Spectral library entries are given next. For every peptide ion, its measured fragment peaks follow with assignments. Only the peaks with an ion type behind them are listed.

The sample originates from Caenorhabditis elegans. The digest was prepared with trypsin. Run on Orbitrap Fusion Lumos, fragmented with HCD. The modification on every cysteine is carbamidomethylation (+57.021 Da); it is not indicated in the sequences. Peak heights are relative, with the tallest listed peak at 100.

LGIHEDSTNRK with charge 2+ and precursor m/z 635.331
m/z 493.740: 100 [y8++]
m/z 849.411: 41 [y7]
m/z 986.471: 30 [y8]
m/z 720.367: 24 [y6]
m/z 578.793: 22 [y10++]
m/z 626.823: 20 [parent-NH3++]
m/z 605.340: 18 [y5]
m/z 562.285: 12 [b10++]
m/z 626.330: 12 [parent-H2O++]
m/z 421.257: 11 [b4]
m/z 393.262: 10 [a4]
m/z 484.730: 8 [y8-H2O++]
m/z 665.329: 6 [b6]
m/z 110.072: 4 [imm H]
ID confidence: 0.99

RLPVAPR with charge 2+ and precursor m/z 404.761
m/z 539.332: 100 [y5]
m/z 537.353: 62 [b5]
m/z 255.146: 54 [y2-NH3]
m/z 396.250: 54 [parent-NH3++]
m/z 652.416: 54 [y6]
m/z 175.120: 38 [y1]
m/z 509.358: 32 [a5]
m/z 466.316: 19 [b4]
m/z 157.109: 18 [y1-H2O]
m/z 270.169: 16 [y5++]
m/z 183.150: 14 [internal LP-CO]
m/z 326.184: 12 [y3-NH3]
m/z 242.199: 11 [a2]
m/z 253.167: 11 [b2-NH3]
m/z 438.320: 11 [a4]
m/z 270.194: 11 [b2]
m/z 634.406: 11 [b6]
m/z 272.173: 10 [y2]
m/z 343.211: 9 [y3]
m/z 520.327: 7 [b5-NH3]
m/z 442.279: 7 [y4]
m/z 158.093: 6 [y1-NH3]
m/z 268.167: 6 [internal PVA]
m/z 211.146: 6 [internal LP]
m/z 522.306: 5 [y5-NH3]
m/z 395.756: 4 [parent-H2O++]
m/z 112.087: 4 [imm R-NH3]
m/z 197.129: 4 [internal PV]
m/z 169.134: 3 [internal PV-CO]
m/z 449.290: 3 [b4-NH3]
m/z 606.408: 3 [a6]
ID confidence: 0.99

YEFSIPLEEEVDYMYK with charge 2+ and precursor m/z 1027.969
m/z 1415.639: 100 [y11]
m/z 293.115: 49 [b2]
m/z 509.207: 26 [b4-H2O]
m/z 265.118: 14 [a2]
m/z 598.274: 13 [internal PLEEE]
m/z 604.283: 13 [y4]
m/z 440.183: 12 [b3]
m/z 136.076: 11 [imm Y]
m/z 947.428: 9 [y7]
m/z 310.176: 8 [y2]
m/z 719.315: 6 [y5]
m/z 469.228: 6 [internal PLEE]
m/z 527.217: 6 [b4]
m/z 1205.521: 6 [y9]
m/z 708.325: 6 [y11++]
m/z 120.081: 4 [imm F]
m/z 129.103: 3 [y1-H2O]
ID confidence: 0.99